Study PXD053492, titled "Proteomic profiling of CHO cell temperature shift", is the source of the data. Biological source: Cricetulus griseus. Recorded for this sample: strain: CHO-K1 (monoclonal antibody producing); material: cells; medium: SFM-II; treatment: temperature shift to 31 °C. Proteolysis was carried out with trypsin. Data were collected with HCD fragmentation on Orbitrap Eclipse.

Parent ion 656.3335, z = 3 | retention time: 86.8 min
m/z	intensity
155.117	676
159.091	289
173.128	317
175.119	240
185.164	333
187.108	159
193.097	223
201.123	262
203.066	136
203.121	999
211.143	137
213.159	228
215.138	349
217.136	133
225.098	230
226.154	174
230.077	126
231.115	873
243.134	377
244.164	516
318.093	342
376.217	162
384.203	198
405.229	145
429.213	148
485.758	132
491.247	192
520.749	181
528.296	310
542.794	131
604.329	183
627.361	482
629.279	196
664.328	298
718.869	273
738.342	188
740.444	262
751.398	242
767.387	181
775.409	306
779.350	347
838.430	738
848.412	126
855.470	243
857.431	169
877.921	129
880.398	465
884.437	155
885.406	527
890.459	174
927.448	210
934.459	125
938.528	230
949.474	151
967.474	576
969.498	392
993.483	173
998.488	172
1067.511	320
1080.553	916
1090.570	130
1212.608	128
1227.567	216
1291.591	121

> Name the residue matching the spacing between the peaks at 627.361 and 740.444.
Between the peaks lies a gap of 113.083, matching leucine or isoleucine (L/I), for which the residue mass is 113.084.

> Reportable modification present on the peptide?
No modification to report.

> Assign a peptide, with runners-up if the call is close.
VLEGHSDFINDLVFHPK
Probability correct: 0.99
Could also be: n/a

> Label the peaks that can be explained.
244.164 = y2, 528.296 = y4, 627.361 = y5, 740.444 = y6, 855.470 = y7, 969.498 = y8, 877.921 = y15++, 934.459 = y16++, 213.159 = b2, 738.342 = b7, 885.406 = b8, 998.488 = b9, 1227.567 = b11, 226.154 = y2-H2O, 838.430 = y7-NH3, 664.328 = y11-NH3++, 185.164 = a2, 384.203 = int. VFH
Probably co-isolated: VMLESFIDTQK, 2+, precursor 655.83. Ions: 231.115 = b2, 376.217 = y3, 491.247 = y4, 604.329 = y5, 751.398 = y6, 967.474 = y8, 1080.553 = y9